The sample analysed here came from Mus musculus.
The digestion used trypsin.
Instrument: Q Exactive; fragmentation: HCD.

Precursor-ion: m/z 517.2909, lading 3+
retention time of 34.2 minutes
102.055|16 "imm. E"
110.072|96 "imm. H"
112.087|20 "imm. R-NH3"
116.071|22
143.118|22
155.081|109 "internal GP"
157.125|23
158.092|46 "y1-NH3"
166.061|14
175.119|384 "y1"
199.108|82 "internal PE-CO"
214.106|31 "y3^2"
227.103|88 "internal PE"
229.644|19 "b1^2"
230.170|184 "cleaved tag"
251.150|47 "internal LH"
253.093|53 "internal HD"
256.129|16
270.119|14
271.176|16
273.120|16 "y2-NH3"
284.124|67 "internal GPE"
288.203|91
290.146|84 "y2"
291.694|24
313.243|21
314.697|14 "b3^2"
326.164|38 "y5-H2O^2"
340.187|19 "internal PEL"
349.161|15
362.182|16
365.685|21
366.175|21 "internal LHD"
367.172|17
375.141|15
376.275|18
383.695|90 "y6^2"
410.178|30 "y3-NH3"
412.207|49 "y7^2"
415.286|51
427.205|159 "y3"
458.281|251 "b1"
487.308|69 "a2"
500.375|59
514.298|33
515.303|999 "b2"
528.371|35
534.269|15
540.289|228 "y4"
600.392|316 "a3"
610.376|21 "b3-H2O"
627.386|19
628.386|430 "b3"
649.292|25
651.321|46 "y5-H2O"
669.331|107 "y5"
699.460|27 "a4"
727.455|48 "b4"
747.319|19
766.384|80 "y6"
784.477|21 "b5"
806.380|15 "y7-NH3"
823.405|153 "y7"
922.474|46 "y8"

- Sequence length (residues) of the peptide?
  11 residues in total.

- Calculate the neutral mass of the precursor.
  Neutral mass: 1548.851 Da; formula: (m/z − 1.00728) × 3.

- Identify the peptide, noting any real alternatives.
  (+229.16)-K(+100.02)GLVGPELHDR (good)

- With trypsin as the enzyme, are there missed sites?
  It has none.

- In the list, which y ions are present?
  y1, y2, y3, y4, y5, y6, y7 and y8.

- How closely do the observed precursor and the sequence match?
  Expected m/z 517.2894; deviation +2.9 ppm.